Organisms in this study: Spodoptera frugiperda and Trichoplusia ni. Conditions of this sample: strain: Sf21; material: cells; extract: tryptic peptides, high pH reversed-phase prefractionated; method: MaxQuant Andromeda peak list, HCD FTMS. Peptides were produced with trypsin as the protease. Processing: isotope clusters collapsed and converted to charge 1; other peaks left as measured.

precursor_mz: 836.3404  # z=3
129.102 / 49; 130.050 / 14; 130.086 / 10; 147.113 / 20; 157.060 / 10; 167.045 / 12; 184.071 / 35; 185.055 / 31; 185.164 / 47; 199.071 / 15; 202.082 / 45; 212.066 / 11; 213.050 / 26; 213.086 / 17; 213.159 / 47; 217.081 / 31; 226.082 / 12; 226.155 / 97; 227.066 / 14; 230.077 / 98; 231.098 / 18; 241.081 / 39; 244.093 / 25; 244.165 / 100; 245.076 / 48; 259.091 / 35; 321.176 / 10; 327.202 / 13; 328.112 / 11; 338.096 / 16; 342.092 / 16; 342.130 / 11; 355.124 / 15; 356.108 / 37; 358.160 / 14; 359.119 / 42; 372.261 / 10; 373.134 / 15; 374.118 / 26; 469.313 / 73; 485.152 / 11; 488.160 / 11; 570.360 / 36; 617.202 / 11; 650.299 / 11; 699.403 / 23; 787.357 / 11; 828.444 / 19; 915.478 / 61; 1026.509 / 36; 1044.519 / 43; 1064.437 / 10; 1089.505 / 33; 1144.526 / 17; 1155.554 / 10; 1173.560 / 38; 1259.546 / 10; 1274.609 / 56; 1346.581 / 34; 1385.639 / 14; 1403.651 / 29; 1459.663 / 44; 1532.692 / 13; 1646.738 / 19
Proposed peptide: NDEEDEENEETEESEETPKPK
P(correct): 99%
Modifications: none
Explained intensity: 75%
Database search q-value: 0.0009
Marked peaks: 129.10 (y1-H2O); 130.09 (y1-NH3); 147.11 (y1); 199.07 (ES-H2O internal); 202.08 (a2); 212.07 (b2-H2O); 213.05 (b2-NH3); 213.09 (ET-H2O internal); 217.08 (ES internal); 226.08 (EN-H2O internal); 226.16 (y2-H2O); 227.07 (DE-H2O internal); 230.08 (b2); 231.10 (ET internal); 241.08 (EE-H2O internal); 244.09 (EN internal); 244.17 (y2); 245.08 (DE internal); 259.09 (EE internal); 327.20 (TPK internal); 342.09 (b3-NH3); 355.12 (EEN-H2O internal); 356.11 (DEE-H2O internal); 359.12 (b3); 372.26 (y3); 373.13 (EEN internal); 374.12 (DEE internal); 469.31 (y4); 488.16 (b4); 570.36 (y5); 699.40 (y6); 828.44 (y7); 915.48 (y8); 1026.51 (y9-H2O); 1044.52 (y9); 1155.55 (y10-H2O); 1173.56 (y10); 1274.61 (y11); 1385.64 (y12-H2O); 1403.65 (y12); 1532.69 (y13); 1646.74 (y14)